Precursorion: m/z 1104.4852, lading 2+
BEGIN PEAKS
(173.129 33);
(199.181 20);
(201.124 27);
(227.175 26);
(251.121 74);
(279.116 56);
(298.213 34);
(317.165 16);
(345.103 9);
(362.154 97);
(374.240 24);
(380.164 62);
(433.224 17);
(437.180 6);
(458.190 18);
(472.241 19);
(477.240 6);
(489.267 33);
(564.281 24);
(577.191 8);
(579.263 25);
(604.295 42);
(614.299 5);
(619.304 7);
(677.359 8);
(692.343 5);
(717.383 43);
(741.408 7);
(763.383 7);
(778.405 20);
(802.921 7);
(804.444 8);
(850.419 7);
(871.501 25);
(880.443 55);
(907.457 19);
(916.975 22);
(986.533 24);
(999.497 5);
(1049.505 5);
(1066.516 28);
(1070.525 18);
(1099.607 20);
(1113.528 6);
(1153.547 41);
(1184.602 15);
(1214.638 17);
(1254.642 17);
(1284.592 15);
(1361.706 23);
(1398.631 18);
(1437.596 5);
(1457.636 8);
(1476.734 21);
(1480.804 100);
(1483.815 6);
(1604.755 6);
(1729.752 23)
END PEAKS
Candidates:
#1 MFTVSDENMSWYLDDNIK | 99%
Share of listed intensity explained: 54%; Protein: ferroxidase (cp, A0A1S3KL83); Organism: Salmo salar; Precursor neutral mass: 2206.956 Da; Cleavage: one end was not made by the enzyme; Order not fixed by the main ion series: M1-F2, S5-E7, N16-K18
Annotated peaks:
| m/z | ion |
|---|---|
| 374.240 | y3 |
| 489.267 | y4 |
| 604.295 | y5 |
| 717.383 | y6 |
| 880.443 | y7 |
| 1066.516 | y8 |
| 1153.547 | y9 |
| 1284.592 | y10 |
| 1398.631 | y11 |
| 1729.752 | y14 |
| 279.116 | b2 |
| 380.164 | b3 |
| 472.241 | y4-NH3 |
| 1049.505 | y8-NH3 |
| 362.154 | b3-H2O |
| 251.121 | a2 |
| 173.129 | int. TV-CO |
| 201.124 | int. TV |
| 345.103 | int. DDN |
| 437.180 | int. SWY |
| 458.190 | int. LDDN |

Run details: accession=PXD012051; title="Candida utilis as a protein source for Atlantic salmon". Source organism: Salmo salar. Recorded for this sample: material: blood plasma. Digestion enzyme: trypsin. The measurements were made on Q Exactive.